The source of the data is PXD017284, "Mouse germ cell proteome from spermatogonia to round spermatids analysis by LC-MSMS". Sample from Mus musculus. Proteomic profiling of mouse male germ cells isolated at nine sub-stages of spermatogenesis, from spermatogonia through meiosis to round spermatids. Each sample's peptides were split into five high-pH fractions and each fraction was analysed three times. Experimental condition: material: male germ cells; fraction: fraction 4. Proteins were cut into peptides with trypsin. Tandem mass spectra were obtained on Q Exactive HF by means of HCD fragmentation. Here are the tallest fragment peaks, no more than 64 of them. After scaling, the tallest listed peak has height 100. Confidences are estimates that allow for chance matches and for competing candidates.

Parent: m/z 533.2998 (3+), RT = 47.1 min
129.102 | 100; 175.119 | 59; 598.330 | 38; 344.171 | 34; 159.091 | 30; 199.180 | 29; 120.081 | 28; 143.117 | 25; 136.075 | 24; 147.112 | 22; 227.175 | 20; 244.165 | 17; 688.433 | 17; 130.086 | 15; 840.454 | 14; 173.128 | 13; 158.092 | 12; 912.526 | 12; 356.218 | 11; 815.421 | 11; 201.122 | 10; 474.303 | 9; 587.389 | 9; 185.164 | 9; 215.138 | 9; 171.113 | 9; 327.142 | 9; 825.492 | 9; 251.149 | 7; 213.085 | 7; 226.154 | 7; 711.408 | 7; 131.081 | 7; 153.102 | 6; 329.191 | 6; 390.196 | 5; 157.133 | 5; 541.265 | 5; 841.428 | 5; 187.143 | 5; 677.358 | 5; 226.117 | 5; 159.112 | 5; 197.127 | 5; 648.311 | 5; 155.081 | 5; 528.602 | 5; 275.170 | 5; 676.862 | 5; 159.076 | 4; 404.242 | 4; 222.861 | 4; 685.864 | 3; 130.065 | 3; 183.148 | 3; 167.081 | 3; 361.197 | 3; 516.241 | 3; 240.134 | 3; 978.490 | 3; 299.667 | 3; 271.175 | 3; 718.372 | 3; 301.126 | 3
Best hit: VKEESLSHTLSVLR (prob. 0.98)
Modifications: none; Elemental formula: C69H120N20O23; Theoretical neutral mass: 1596.8835 Da; Error: -3.7 ppm; Cleavages seen: 7 of 13; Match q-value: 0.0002; From protein: MKIAA0218 protein (Tatdn2, Q571H2); Taxon: Mus musculus; Precursor neutral mass: 1596.878 Da; Order not shown by the fragments: V1-K2, E3-L6, S11-L13
Peak annotations:
129.102 | 100 (?); 175.119 | 59 (y1); 598.330 | 38 (?); 344.171 | 34 (?); 159.091 | 30 (?); 199.180 | 29 (?); 120.081 | 28 (?); 143.117 | 25 (?); 136.075 | 24 (?); 147.112 | 22 (?); 227.175 | 20 (?); 244.165 | 17 (?); 688.433 | 17 (y6); 130.086 | 15 (?); 840.454 | 14 (?); 173.128 | 13 (?); 158.092 | 12 (y1-NH3); 912.526 | 12 (y8); 356.218 | 11 (?); 815.421 | 11 (?); 201.122 | 10 (?); 474.303 | 9 (y4); 587.389 | 9 (y5); 185.164 | 9 (?); 215.138 | 9 (?); 171.113 | 9 (?); 327.142 | 9 (?); 825.492 | 9 (y7); 251.149 | 7 (?); 213.085 | 7 (?); 226.154 | 7 (?); 711.408 | 7 (?); 131.081 | 7 (?); 153.102 | 6 (?); 329.191 | 6 (?); 390.196 | 5 (?); 157.133 | 5 (?); 541.265 | 5 (?); 841.428 | 5 (?); 187.143 | 5 (?); 677.358 | 5 (y12-NH3^2+); 226.117 | 5 (?); 159.112 | 5 (?); 197.127 | 5 (?); 648.311 | 5 (?); 155.081 | 5 (?); 528.602 | 5 (?); 275.170 | 5 (?); 676.862 | 5 (y12-H2O^2+); 159.076 | 4 (?); 404.242 | 4 (y7-H2O^2+); 222.861 | 4 (?); 685.864 | 3 (y12^2+); 130.065 | 3 (?); 183.148 | 3 (?); 167.081 | 3 (?); 361.197 | 3 (?); 516.241 | 3 (?); 240.134 | 3 (?); 978.490 | 3 (?); 299.667 | 3 (?); 271.175 | 3 (y2-NH3); 718.372 | 3 (?); 301.126 | 3 (?)